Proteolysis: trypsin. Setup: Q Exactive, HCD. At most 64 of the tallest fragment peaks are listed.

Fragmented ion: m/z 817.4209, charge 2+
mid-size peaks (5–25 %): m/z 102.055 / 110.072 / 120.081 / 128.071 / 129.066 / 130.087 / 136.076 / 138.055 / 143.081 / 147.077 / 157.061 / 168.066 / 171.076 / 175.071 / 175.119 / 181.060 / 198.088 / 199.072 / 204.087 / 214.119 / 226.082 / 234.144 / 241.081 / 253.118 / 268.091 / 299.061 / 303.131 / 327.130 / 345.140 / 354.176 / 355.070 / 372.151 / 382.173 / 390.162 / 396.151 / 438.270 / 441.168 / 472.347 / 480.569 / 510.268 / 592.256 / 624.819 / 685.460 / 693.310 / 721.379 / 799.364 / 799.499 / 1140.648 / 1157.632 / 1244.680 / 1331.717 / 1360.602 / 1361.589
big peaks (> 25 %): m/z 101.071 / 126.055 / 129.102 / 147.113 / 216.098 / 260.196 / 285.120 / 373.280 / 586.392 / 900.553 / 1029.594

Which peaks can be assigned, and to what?
imm(Q) 101.071, imm(E) 102.055, y(1)-H2O 129.102, y(1)-NH3 130.087, a(2) 147.077, y(1) 147.113, b(2)-H2O 157.061, b(2) 175.071, internal SQ-H2O 198.088, internal NV 214.119, internal SQ 216.098, y(2) 260.196, b(3)-H2O 285.120, b(3) 303.131, internal SQE-H2O 327.130, internal SQE 345.140, b(4)-H2O 372.151, y(3) 373.280, b(4) 390.162, y(4) 472.347, y(5) 586.392, y(6) 685.460, y(13)-H2O++ 721.379, y(7) 799.499, y(8) 900.553, y(9) 1029.594, y(11) 1244.680, y(12) 1331.717

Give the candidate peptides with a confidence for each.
{"SSQSSQETNVNVILK": 0.99}

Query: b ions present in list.
b2, b3 and b4.

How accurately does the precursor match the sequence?
With a calculated m/z of 817.4232, the error comes to -2.8 ppm.

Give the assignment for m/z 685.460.
m/z 685.460 represents y(6), namely the last 6 residues (VNVILK), charge 1+.